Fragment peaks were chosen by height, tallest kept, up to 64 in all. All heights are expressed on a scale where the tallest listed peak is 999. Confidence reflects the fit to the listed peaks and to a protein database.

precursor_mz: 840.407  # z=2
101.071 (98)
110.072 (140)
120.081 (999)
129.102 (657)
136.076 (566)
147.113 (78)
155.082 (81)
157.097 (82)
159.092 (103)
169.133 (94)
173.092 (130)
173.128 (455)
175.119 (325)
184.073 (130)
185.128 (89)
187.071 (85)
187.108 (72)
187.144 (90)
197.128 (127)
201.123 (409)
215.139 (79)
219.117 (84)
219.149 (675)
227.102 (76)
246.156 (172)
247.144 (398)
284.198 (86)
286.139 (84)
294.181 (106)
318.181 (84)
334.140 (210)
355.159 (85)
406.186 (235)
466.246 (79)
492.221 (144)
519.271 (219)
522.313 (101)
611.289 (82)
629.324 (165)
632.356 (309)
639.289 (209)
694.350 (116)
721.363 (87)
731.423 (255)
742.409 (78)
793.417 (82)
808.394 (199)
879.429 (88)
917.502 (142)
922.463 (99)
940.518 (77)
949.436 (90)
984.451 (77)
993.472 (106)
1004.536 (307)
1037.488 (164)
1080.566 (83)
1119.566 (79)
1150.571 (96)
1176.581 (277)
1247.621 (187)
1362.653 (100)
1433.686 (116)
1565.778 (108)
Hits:
#1 VFADAGDSWVLLC[+57.0215]AR, very likely
Modifications: carbamidomethylation on C13
Intensity explained: 46%
Cleavages seen: 13 of 14
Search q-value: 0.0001
Protein: Karyopherin (NCU06355, Q7S9V1)
Location: 297-311
Residues the ladder does not order: V1-F2
What each peak is:
120.081 → imm F
219.149 → a2
247.144 → b2
175.119 → y1
632.356 → y5
1004.536 → y8
1176.581 → y10
731.423 → y6
406.186 → y3
519.271 → y4
334.140 → int FAD
1247.621 → y11
246.156 → y2
917.502 → y7
1433.686 → y13
159.092 → imm W
1362.653 → y12
187.071 → int AD
318.181 → b3
1119.566 → y9

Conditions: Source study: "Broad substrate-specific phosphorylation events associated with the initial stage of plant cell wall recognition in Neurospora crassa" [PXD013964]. The material is from Neurospora crassa. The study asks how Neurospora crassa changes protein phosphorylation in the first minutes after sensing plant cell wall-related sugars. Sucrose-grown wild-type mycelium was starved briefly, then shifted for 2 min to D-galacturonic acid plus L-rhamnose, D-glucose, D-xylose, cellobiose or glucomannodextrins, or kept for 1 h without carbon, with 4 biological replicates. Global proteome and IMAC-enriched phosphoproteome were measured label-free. Sample conditions: strain: FGSC 2489; genotype: wild type; medium: Vogel's salts, pre-grown on 2% sucrose; treatment: glucomannodextrins; dose: 2 mM; time: 2 minute. The protease here was trypsin. Recorded on Q Exactive.